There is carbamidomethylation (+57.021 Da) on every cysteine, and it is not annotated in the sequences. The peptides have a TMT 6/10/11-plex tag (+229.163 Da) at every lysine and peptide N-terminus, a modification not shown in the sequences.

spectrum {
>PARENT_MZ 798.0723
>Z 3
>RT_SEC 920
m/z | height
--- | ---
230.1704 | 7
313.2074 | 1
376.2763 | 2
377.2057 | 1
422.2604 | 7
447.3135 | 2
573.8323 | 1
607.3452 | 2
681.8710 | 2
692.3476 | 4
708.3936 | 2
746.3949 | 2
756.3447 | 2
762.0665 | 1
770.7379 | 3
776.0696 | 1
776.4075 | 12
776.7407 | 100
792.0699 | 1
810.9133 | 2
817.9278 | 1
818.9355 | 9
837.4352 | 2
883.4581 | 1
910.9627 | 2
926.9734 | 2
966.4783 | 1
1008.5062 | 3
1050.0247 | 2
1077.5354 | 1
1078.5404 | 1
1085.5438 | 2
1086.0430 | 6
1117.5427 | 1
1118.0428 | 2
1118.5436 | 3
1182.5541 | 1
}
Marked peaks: {"230.1704": "cleaved tag", "376.2763": "y1", "377.2057": "b1", "447.3135": "y2", "607.3452": "y3", "692.3476": "b4-CH4SO", "708.3936": "y4", "756.3447": "b4", "776.7407": "precursor-CH4SO 3+", "792.0699": "precursor-H2O 3+", "818.9355": "y10 2+", "837.4352": "y5", "883.4581": "y11 2+", "926.9734": "y12 2+", "966.4783": "y6", "1008.5062": "y13 2+", "1182.5541": "y8"}
Candidate: M[Oxidation]YSEPKSEEETCAK
Conf.: 0.99
PTMs: oxidation on M1
Chemical formula: C93[13C]12H169N20[15N]3O35S2
Calculated mass: 2391.1906 Da
Precursor mass error: +1.8 ppm
Matched intensity: 72%
Bonds covered: 11 of 13
Protein: A-kinase anchor protein 3 (AKAP3, O75969)
Location: 434-447
Species: Homo sapiens
Neutral mass: 2391.195 Da
Order not shown by the fragments: P5-K6, S7-E8

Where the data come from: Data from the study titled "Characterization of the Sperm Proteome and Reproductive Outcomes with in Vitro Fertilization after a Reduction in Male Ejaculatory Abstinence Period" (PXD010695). Origin (species): Homo sapiens. Recorded for this sample: material: sperm from semen; clinical group: normal. The digest was prepared with trypsin. Tandem mass spectra were obtained on Orbitrap Fusion by means of HCD fragmentation.